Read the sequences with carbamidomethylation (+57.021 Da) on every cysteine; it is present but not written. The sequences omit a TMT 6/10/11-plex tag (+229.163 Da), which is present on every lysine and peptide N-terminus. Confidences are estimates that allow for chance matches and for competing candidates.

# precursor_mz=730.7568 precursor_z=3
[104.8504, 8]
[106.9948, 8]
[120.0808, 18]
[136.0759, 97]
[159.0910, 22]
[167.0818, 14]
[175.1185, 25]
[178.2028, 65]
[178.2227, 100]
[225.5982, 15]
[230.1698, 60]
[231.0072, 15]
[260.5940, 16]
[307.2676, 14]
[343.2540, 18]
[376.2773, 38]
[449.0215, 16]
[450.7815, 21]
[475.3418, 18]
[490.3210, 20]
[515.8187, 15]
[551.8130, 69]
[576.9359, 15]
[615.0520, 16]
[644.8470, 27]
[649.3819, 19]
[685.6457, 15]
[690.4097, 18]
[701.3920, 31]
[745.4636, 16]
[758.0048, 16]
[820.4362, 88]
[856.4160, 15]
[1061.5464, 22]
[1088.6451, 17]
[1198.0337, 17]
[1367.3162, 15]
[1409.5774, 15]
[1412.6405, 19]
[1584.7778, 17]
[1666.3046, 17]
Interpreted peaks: 159.09: imm(W), 175.12: y1, 230.17: intact tag, 450.78: b4++, 551.81: b6++, 644.85: b7++, 690.41: y6, 701.39: b8++, 1088.65: y9
Interpretation: TKPDSDWIVITSTLR
Assignment confidence: fairly confident
Chemical formula: C93[13C]8H166N22[15N]2O29
Monoisotopic mass: 2189.2462 Da
Error: +1.1 ppm
Matched intensity: 26%
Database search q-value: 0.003

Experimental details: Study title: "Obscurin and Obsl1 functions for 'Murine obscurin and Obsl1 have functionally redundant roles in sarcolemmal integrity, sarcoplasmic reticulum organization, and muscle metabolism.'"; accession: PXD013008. The sample derives from Mus musculus. Conditions of this sample: run type: fraction series; material: tibialis anterior muscle. Cleavage enzyme: trypsin. The mass spectrometer used was LTQ Orbitrap Elite, with HCD as the fragmentation method.